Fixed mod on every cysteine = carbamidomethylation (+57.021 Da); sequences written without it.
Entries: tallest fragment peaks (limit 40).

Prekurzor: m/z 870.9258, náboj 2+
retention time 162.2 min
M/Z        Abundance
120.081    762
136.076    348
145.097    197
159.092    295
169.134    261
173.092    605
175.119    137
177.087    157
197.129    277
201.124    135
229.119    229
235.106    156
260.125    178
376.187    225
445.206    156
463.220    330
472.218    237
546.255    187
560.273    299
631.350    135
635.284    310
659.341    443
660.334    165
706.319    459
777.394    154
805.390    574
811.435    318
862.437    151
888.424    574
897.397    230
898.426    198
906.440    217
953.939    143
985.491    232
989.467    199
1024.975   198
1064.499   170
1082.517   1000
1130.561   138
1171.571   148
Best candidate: IDFSPVPPYNYAVTAS (99%)
Chemical formula: C82H117N17O25
Theoretical neutral mass: 1739.8407 Da
Error: -2.1 ppm
Intensity explained: 64%
Source protein: U3 small nucleolar RNA-associated protein 15 homolog (UTP15, Q5F3D7)
Residues: 44-59
Taxon: Gallus gallus
Precursor neutral mass: 1739.837 Da
Stretches of unproven order: I1-D2, P7-N10, Y11-T14, A15-S16
Peak annotations: imm F 120.081, imm Y 136.076, int TA-CO 145.097, int PV-CO 169.134, int TA 173.092, y2 177.087, int PV 197.129, a2 201.124, b2 229.119, int FS 235.106, y3-H2O 260.125, b3 376.187, b4-H2O 445.206, b4 463.220, int PPYN 472.218, b5 560.273, a6 631.350, int PPYNY 635.284, b6 659.341, int PPYNYA 706.319, y10-H2O 1064.499, y10 1082.517, b10 1130.561

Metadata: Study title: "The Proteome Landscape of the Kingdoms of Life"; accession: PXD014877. enzyme=trypsin. Precursors were fragmented using HCD; instrument: Q Exactive.